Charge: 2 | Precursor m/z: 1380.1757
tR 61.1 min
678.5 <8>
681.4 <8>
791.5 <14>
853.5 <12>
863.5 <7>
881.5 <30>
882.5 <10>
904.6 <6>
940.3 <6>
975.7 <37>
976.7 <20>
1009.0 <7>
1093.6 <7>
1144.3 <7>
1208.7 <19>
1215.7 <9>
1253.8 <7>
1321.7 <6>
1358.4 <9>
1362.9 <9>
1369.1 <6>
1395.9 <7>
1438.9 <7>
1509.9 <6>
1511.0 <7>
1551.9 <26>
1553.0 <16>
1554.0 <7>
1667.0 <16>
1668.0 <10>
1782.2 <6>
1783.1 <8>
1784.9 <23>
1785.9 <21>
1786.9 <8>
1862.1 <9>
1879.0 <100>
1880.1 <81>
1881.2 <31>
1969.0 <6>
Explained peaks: y6 678.5, y7 791.5, y8 904.6, y9 975.7, y11 1253.8, y13 1438.9, y14 1551.9, y15 1667.0, y17 1879.0, y17 2+ 940.3, y21 2+ 1144.3, b9 881.5, b11 1093.6, b12 1208.7, b13 1321.7, b17 1784.9, b19 1969.0, y17-NH3 1862.1, b9-H2O 863.5, a9 853.5, b9 iso1 882.5, y9 iso1 976.7, y14 iso1 1553.0, y15 iso1 1668.0, b17 iso1 1785.9, y17 iso1 1880.1
Peptide: TTQAAAEAHPDDLANYDAILFGTPTR [probable]
PTMs: none | Calculated monoisotopic mass: 2758.3198 Da | Mass error: +6.2 ppm | Intensity explained: 80% | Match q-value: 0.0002 | From protein: NAD(P)H dehydrogenase (quinone) (BAE27_12155, A0A1E7YKB1) | Position in protein: 55-80 | Observed mass: 2758.337 Da | Residues the ladder does not order: T1-A5, A6-H9, P10-D11, A14-N15, Y16-D17, F21-R26

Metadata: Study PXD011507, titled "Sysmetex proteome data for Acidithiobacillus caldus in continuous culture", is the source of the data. Biological source: Acidithiobacillus caldus. The sample: strain: DSM 8584; genome: GCF_000175575.2; setting: axenic continuous culture, 38 °C; medium: Mackintosh basal salt medium with 5 mM potassium tetrathionate, pH 2.0. Proteins were cut into peptides with trypsin. Data were collected with CID fragmentation on LTQ Orbitrap Elite. Expect fragment mass errors of up to 0.5 m/z.